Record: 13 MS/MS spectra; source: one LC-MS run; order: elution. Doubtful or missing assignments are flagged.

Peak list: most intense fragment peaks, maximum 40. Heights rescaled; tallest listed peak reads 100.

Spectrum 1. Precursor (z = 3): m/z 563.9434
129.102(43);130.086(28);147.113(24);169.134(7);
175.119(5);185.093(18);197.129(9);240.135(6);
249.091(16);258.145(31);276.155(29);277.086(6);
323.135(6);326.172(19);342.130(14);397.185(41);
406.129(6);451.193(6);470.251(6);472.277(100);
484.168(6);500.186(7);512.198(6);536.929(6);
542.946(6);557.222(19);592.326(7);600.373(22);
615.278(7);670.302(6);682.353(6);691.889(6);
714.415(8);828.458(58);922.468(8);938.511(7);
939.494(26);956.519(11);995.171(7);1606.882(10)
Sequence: M[Oxidation]EETNLQNNKPVEK (confidence 99%)
Chemical formula: C69H116N20O27S; Theoretical neutral mass: 1688.8039 Da; Backbone bonds with an ion: 10 of 13
Assigned peaks:
y1-18: 129.102
y1-17: 130.086
y1: 147.113
int(PV-28): 169.134
int(PV): 197.129
a2: 249.091
y2-18: 258.145
y2: 276.155
b2: 277.086
int(PVE): 326.172
b3-64: 342.130
b3: 406.129
y8-17(2+): 470.251
y4: 472.277
b5-64: 557.222
y10(2+): 592.326
y5: 600.373
b6-64: 670.302
y6: 714.415
y7: 828.458
y8-18: 938.511
y8-17: 939.494
y8: 956.519

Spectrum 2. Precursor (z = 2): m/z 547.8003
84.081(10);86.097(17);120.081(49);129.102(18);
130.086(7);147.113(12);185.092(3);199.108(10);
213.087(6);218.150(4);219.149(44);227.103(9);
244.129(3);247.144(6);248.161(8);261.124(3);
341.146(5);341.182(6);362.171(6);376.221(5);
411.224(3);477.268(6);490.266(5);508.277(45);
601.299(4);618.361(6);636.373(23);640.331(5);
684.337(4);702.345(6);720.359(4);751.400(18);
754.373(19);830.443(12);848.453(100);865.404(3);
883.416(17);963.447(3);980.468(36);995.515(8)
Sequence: VFPDKPYTK (confidence 99%)
Chemical formula: C53H79N11O14; Theoretical neutral mass: 1093.5808 Da; Backbone bonds with an ion: 8 of 8
Assigned peaks:
K-17 immonium: 84.081
F immonium: 120.081
y1-18: 129.102
y1-17: 130.086
y1: 147.113
int(PD-28): 185.092
int(PD): 213.087
a2: 219.149
int(DK): 244.129
b2: 247.144
y2: 248.161
int(PY): 261.124
int(PDK): 341.182
int(PYT): 362.171
y3: 411.224
y4-18: 490.266
y4: 508.277
int(PDKPY): 601.299
y5-18: 618.361
y5: 636.373
int(PDKPYT): 702.345
y6: 751.400
y7-18: 830.443
y7: 848.453
y8: 995.515
Likely co-fragmented peptide: IPENYTSAAK (2+), giving y2 218.150, y4 376.221, y5 477.268, y6 640.331, y7 754.373, y8 883.416, y9 980.468

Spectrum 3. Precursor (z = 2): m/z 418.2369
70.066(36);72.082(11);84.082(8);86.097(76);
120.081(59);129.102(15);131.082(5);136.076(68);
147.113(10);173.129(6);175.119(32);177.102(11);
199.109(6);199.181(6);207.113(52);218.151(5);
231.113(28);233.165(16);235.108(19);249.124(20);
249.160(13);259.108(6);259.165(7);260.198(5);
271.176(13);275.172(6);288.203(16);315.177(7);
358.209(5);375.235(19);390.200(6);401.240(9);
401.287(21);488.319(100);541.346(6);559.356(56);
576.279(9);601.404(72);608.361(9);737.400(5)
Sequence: EFASLLR (confidence 99%)
Chemical formula: C38H62N10O11; Theoretical neutral mass: 834.4600 Da; Backbone bonds with an ion: 5 of 6
Assigned peaks:
L/I immonium: 86.097
F immonium: 120.081
y1: 175.119
a2: 249.124
b2-18: 259.108
y2-17: 271.176
y2: 288.203
y3: 401.287
y4: 488.319
y5-18: 541.346
y5: 559.356

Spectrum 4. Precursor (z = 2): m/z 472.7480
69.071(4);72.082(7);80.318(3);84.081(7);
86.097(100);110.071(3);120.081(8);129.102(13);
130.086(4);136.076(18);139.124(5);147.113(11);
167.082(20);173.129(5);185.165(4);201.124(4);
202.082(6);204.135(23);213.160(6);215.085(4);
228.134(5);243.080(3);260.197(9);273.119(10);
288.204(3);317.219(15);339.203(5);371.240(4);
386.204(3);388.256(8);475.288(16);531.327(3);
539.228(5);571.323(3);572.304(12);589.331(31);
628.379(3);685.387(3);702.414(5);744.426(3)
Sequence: [Gln->pyro-Glu]-QMINSALGK (confidence 99%)
Chemical formula: C40H69N11O13S; Theoretical neutral mass: 943.4797 Da; Backbone bonds with an ion: 7 of 8; Protein: Protein-export membrane protein SecF (secF, A0A0B7GZZ2); Residues: 199-207
Assigned peaks:
K-17 immonium: 84.081
L/I immonium: 86.097
y1-18: 129.102
y1-17: 130.086
y1: 147.113
int(NS): 202.082
y2: 204.135
a2: 215.085
int(IN): 228.134
b2: 243.080
int(NSA): 273.119
y3: 317.219
int(INSA): 386.204
y4: 388.256
y5: 475.288
b5-18: 539.228
y6-18: 571.323
y6-17: 572.304
y6: 589.331
y7-17: 685.387
y7: 702.414

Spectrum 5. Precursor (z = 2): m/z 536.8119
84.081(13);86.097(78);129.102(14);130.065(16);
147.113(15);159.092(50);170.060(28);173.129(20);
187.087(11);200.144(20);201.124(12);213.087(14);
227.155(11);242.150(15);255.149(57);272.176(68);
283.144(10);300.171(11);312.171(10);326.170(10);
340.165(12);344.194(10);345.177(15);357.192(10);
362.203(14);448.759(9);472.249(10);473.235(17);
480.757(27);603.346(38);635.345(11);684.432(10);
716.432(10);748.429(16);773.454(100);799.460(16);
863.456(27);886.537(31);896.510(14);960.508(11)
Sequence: WLGILQQSK (confidence 99%)
Chemical formula: C50H81N13O13; Theoretical neutral mass: 1071.6077 Da; Backbone bonds with an ion: 6 of 8
Assigned peaks:
K-17 immonium: 84.081
L/I immonium: 86.097
y1-18: 129.102
y1: 147.113
W immonium: 159.092
int(LQ): 242.150
a2: 272.176
b2: 300.171
y3-18: 344.194
y3-17: 345.177
b3: 357.192
y3: 362.203
y4-18: 472.249
y4-17: 473.235
y5: 603.346
y6: 716.432
y7: 773.454
y8: 886.537

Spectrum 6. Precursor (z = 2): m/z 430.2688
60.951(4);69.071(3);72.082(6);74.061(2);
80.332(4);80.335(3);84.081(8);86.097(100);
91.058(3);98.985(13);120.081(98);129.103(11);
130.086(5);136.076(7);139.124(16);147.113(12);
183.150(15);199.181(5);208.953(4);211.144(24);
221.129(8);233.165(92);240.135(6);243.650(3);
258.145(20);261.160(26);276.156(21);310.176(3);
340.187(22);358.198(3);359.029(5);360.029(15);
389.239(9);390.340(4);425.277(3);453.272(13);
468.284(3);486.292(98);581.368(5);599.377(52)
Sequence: FIIPLEK (confidence 98%)
Chemical formula: C43H70N8O10; Theoretical neutral mass: 858.5215 Da; Backbone bonds with an ion: 5 of 6; Protein: Glycosyltransferase (FUT82_00125, A0A0B7GTY2); Residues: 92-98
Assigned peaks:
K-17 immonium: 84.081
L/I immonium: 86.097
F immonium: 120.081
y1-18: 129.103
y1-17: 130.086
y1: 147.113
int(IP-28): 183.150
int(IP): 211.144
a2: 233.165
y4(2+): 243.650
y2-18: 258.145
b2: 261.160
y2: 276.156
int(PLE): 340.187
y3: 389.239
int(IPLE): 453.272
y4-18: 468.284
y4: 486.292
y5-18: 581.368
y5: 599.377

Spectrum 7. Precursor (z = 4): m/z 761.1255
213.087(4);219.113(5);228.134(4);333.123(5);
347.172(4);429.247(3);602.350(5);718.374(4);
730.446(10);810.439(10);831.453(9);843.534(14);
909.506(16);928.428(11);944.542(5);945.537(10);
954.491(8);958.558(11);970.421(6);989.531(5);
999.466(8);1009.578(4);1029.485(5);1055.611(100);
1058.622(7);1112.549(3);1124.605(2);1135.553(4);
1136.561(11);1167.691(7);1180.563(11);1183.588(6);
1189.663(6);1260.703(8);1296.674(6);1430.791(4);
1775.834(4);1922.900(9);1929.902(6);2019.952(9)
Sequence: FAQM[Oxidation]SDTQENKDSIFDIPDIKENLVK (confidence 90%)
Chemical formula: C132H209N33O47S; Theoretical neutral mass: 3040.4699 Da; Backbone bonds with an ion: 8 of 25; Protein: Lipoprotein (FUT82_06000, A0A0B7GR82); Residues: 54-79
Assigned peaks:
int(PD): 213.087
b2: 219.113
int(NL): 228.134
b3: 347.172
y5: 602.350
y6: 730.446
y7: 843.534
y8: 958.558
y9: 1055.611
y12: 1430.791

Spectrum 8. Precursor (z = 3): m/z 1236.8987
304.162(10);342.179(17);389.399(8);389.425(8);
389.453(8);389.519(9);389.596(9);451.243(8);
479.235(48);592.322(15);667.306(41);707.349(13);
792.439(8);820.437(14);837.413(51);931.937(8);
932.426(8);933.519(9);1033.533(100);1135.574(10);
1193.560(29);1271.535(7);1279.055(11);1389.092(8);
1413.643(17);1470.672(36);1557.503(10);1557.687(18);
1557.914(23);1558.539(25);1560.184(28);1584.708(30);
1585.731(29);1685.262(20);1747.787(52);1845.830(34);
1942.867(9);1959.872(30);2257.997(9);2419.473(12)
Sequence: NNIHIDLLSDQTSC[Carbamidomethyl]HNVYNGGYC[Carbamidomethyl]PVGISFEER (confidence 99%)
Chemical formula: C158H238N46O54S2; Theoretical neutral mass: 3707.6733 Da; Backbone bonds with an ion: 18 of 31; Protein: Urocanate hydratase (hutU, A0A0B7GRK8); Residues: 333-364
Assigned peaks:
y2: 304.162
b3: 342.179
a4: 451.243
b4: 479.235
b5: 592.322
y5: 667.306
b6: 707.349
a7: 792.439
b7: 820.437
y7: 837.413
b16(2+): 931.937
b8: 933.519
y9: 1033.533
b10: 1135.574
y10: 1193.560
y22-17(2+): 1279.055
y12: 1413.643
y13: 1470.672
y14: 1584.708
y15: 1747.787
b16-17: 1845.830
y17-18: 1942.867
y19: 2257.997

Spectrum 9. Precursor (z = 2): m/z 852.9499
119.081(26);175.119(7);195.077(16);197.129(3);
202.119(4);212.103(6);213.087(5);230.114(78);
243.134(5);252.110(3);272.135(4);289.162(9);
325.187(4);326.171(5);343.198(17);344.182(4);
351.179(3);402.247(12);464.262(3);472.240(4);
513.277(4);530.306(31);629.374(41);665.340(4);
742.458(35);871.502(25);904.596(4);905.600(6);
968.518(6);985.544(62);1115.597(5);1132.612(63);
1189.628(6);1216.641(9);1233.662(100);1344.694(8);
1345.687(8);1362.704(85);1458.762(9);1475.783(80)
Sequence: TQLETFNEIVQLNR (confidence 99%)
Chemical formula: C74H121N21O25; Theoretical neutral mass: 1703.8842 Da; Backbone bonds with an ion: 12 of 13
Assigned peaks:
y1: 175.119
a2: 202.119
b2-18: 212.103
b2-17: 213.087
b2: 230.114
int(LE): 243.134
y2-17: 272.135
y2: 289.162
b3-18: 325.187
b3-17: 326.171
b3: 343.198
int(LET): 344.182
y3: 402.247
b4: 472.240
y4-17: 513.277
y4: 530.306
y5: 629.374
y6: 742.458
y7: 871.502
y8-17: 968.518
y8: 985.544
y9: 1132.612
y10-17: 1216.641
y10: 1233.662
y11-18: 1344.694
y11-17: 1345.687
y11: 1362.704
y12-17: 1458.762
y12: 1475.783

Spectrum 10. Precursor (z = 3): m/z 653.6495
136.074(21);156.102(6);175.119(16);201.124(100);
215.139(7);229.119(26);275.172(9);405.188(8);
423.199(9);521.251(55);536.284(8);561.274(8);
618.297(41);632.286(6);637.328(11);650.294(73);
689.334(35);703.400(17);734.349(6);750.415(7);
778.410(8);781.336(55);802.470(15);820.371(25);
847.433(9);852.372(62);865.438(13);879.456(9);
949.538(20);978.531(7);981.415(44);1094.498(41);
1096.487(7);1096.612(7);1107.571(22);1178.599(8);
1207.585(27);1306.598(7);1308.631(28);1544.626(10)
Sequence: DITPSHTILEAMESQMR (confidence 99%)
Chemical formula: C81H135N23O29S2; Theoretical neutral mass: 1957.9237 Da; Backbone bonds with an ion: 10 of 16; Protein: Paraslipin (FUT82_15255, A0A0B7H044); Residues: 163-179
Assigned peaks:
y1: 175.119
a2: 201.124
int(IT): 215.139
b2: 229.119
int(TPSH): 423.199
y4: 521.251
int(PSHTI): 536.284
y5-18: 632.286
y5: 650.294
b7-18: 734.349
y6: 781.336
b8-18: 847.433
y7: 852.372
b8: 865.438
b9: 978.531
y8: 981.415
y9: 1094.498
b10: 1107.571
b11: 1178.599
y10: 1207.585
y11: 1308.631
Likely co-fragmented peptide: LGGQIVGSISGAVMAGGSQNR (3+), giving y5 561.274, y6 618.297, y7 689.334, y8 820.371

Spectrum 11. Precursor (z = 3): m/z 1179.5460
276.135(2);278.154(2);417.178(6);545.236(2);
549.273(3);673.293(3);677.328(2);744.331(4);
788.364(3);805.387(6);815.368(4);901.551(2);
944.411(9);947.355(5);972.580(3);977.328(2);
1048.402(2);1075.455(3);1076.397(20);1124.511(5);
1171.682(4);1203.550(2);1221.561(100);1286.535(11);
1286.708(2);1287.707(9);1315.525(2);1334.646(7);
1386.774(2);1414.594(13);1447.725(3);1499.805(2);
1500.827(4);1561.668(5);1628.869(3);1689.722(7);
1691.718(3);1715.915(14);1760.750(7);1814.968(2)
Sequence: VFDDSDMHEPIQFQAGSGQLIPGFDQQAAEMK (confidence 90%)
Chemical formula: C154H230N40O52S2; Theoretical neutral mass: 3535.6024 Da; Backbone bonds with an ion: 15 of 31; Protein: peptidylprolyl isomerase (FUT82_07790, A0A0B7GSI1); Residues: 287-318
Assigned peaks:
int(QF): 276.135
y2: 278.154
int(PGFD): 417.178
int(PGFDQ): 545.236
y5: 549.273
int(PGFDQQ): 673.293
y6: 677.328
y7-17: 788.364
y7: 805.387
b8: 947.355
a9: 1048.402
b9: 1076.397
y10: 1124.511
y11-18: 1203.550
y11: 1221.561
b11: 1286.535
y12: 1334.646
b12: 1414.594
y13: 1447.725
b13: 1561.668
b14: 1689.722
b15: 1760.750

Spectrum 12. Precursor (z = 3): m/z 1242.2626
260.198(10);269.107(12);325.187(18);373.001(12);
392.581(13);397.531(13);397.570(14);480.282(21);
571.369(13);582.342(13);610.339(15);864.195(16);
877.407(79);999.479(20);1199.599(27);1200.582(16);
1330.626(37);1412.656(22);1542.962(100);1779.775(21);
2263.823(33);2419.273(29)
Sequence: AGVPVWNGLTDDFHPTQM[Oxidation]LADIMTVEENFGYLK (confidence 55%)
Assigned peaks:
y2: 260.198
b4: 325.187
y4: 480.282
a6: 582.342
b6: 610.339
y8: 999.479
y10: 1199.599
y11: 1330.626

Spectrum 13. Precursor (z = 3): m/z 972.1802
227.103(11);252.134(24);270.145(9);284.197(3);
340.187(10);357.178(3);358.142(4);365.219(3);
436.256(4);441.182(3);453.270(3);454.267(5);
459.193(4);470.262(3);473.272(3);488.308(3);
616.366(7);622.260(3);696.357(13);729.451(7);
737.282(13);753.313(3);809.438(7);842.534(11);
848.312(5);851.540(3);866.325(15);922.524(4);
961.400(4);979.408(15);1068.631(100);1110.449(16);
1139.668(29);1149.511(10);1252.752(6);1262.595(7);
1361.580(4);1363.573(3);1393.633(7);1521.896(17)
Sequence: ALVPEMTYDEIMPATLAPELIQDLLK (confidence 90%)
Chemical formula: C132H216N28O41S2; Theoretical neutral mass: 2913.5119 Da; Backbone bonds with an ion: 11 of 25; Protein: beta-N-acetylhexosaminidase (FUT82_00185, A0A0B7GXS1); Residues: 248-273
Assigned peaks:
int(PE): 227.103
int(PAT-18): 252.134
int(PAT): 270.145
b3: 284.197
int(PEL): 340.187
int(IQD): 357.178
int(PEM): 358.142
int(PELI): 453.270
int(PATLA): 454.267
int(PEMT): 459.193
int(LIQD): 470.262
y4: 488.308
y5: 616.366
int(PELIQD): 696.357
y6: 729.451
int(PEMTYD): 737.282
y7: 842.534
y9: 1068.631
y10: 1139.668
b10: 1149.511
y11: 1252.752
b11: 1262.595
b12: 1393.633
y14: 1521.896

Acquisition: Protease: trypsin. The spectra were recorded on Q Exactive.